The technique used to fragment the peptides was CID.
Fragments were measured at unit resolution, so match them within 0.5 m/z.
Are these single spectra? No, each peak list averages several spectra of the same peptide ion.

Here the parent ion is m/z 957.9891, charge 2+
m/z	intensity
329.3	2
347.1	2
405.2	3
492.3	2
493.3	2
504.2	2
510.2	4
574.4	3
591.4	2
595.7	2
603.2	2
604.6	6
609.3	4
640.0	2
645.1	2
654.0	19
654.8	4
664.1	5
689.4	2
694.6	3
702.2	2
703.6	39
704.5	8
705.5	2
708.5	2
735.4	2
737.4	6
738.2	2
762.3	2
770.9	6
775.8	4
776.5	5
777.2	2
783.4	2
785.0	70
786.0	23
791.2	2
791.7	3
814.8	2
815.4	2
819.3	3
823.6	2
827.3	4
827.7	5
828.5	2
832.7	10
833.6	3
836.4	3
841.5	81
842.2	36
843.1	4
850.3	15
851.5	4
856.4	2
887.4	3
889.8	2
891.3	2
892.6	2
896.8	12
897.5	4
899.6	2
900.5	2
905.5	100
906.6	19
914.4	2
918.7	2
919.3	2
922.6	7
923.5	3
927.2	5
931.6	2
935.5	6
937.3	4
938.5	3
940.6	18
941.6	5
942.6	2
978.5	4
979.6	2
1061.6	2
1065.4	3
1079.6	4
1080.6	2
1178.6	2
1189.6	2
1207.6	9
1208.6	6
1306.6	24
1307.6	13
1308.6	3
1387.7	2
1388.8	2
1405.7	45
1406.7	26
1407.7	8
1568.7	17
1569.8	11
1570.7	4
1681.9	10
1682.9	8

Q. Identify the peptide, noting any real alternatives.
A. HGLHEYLQTQVVYLQS
Conf.: firm

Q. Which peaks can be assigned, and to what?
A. 347.1 (y3); 492.3 (y4-H2O); 510.2 (y4); 574.4 (b5); 591.4 (y5-H2O); 609.3 (y5); 654.0 (b11²⁺); 703.6 (b12²⁺); 708.5 (y6); 737.4 (b6); 785.0 (b13²⁺); 819.3 (y7-NH3); 836.4 (y7); 841.5 (b14²⁺); 850.3 (b7); 905.5 (b15²⁺); 978.5 (b8); 979.6 (b8 iso1); 1065.4 (y9); 1079.6 (b9); 1080.6 (b9 iso1); 1207.6 (b10); 1208.6 (b10 iso1); 1306.6 (b11); 1307.6 (b11 iso1); 1388.8 (b12-NH3); 1405.7 (b12); 1406.7 (b12 iso1); 1568.7 (b13); 1569.8 (b13 iso1); 1681.9 (b14); 1682.9 (b14 iso1)

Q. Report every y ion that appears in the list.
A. y3, y4, y5, y6, y7 and y9.

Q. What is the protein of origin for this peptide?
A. Lactaldehyde dehydrogenase (aldA, P25553), residues 464 to 479.

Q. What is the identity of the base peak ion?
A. m/z 905.5 is labelled b15²⁺, which refers to the first 15 residues (HGLHEYLQTQVVYLQ), charge 2+.